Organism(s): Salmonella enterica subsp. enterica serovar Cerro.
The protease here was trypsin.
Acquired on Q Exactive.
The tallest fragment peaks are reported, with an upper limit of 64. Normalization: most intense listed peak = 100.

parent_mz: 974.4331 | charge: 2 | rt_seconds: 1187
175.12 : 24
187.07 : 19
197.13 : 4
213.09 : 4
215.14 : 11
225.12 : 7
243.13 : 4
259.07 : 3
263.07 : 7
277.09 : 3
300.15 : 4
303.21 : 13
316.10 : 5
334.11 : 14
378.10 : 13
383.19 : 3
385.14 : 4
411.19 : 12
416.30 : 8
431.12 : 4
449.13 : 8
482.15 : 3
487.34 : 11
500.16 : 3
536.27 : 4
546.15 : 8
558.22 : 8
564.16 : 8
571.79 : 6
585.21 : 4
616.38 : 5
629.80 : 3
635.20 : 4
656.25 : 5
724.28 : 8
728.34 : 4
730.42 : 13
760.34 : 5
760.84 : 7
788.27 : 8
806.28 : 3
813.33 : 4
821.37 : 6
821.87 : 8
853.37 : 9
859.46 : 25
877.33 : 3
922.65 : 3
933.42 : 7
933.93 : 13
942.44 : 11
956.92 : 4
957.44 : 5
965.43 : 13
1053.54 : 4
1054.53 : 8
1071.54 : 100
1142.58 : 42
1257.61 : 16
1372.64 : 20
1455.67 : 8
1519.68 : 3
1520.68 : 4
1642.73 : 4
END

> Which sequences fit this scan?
{"ELGEM[Oxidation]DDAPDENEALKR": 0.99}

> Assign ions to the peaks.
175.12 y1
187.07 int GE
213.09 int PD
215.14 a2
225.12 b2-H2O
243.13 b2
259.07 int EM[Oxidation]-H2O
263.07 int M[Oxidation]D
277.09 int EM[Oxidation]
300.15 b3
303.21 y2
316.10 int GEM[Oxidation]-H2O
334.11 int GEM[Oxidation]
378.10 int M[Oxidation]DD
411.19 b4-H2O
416.30 y3
449.13 int GEM[Oxidation]D
487.34 y4
536.27 y9^2
558.22 b5-H2O
571.79 y10^2
585.21 int PDENE
616.38 y5
656.25 int PDENEA
728.34 y13-CH4SO^2
730.42 y6
760.34 y13^2
760.84 y13^2 13C
788.27 b7-H2O
806.28 b7
813.33 b8-CH4SO
821.37 y15-CH4SO^2
821.87 y15-CH4SO^2 13C
853.37 y15^2
859.46 y7
877.33 b8
942.44 p-CH4SO^2
965.43 p-H2O^2
1053.54 y9-H2O
1054.53 y9-NH3
1071.54 y9
1142.58 y10
1257.61 y11
1372.64 y12
1455.67 y13-CH4SO
1519.68 y13
1520.68 y13 13C

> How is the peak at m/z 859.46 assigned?
The peak at m/z 859.46 comes from y7, that is, the last 7 residues (ENEALKR), charge 1+.

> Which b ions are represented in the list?
b2, b3, b7 and b8.